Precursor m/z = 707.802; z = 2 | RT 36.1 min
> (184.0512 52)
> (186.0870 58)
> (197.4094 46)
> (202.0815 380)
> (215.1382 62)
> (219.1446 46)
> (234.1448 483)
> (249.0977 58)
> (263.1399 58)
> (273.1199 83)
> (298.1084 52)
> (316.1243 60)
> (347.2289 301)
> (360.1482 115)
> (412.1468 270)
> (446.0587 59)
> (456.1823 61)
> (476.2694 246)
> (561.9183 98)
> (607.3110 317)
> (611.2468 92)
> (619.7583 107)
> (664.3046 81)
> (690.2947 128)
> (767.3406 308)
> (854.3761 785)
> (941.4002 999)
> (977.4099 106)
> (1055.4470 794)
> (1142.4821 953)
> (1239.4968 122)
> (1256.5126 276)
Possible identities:
* SANSNSSC[Carbamidomethyl]MELSK (0.99)
Elemental formula: C53H91N17O24S2 | Matched intensity: 84% | Precursor neutral mass: 1413.589 Da | Order not fixed by the main ion series: S1-A2, S12-K13
Assignments: internal-AN = 186.0870 | internal-NS = 202.0815 | y2 = 234.1448 | b3 = 273.1199 | internal-NSN = 316.1243 | y3 = 347.2289 | b4 = 360.1482 | b5-18 = 456.1823 | y4 = 476.2694 | y5 = 607.3110 | y11-18^2+ = 619.7583 | y6 = 767.3406 | y7 = 854.3761 | y8 = 941.4002 | y9 = 1055.4470 | y10 = 1142.4821 | y11-17 = 1239.4968 | y11 = 1256.5126

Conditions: Organism of origin: Homo sapiens. Recorded for this sample: material: cell lysate tryptic digest; method: 1D RP UHPLC-MS/MS, 600 min gradient. Fragmentation = HCD.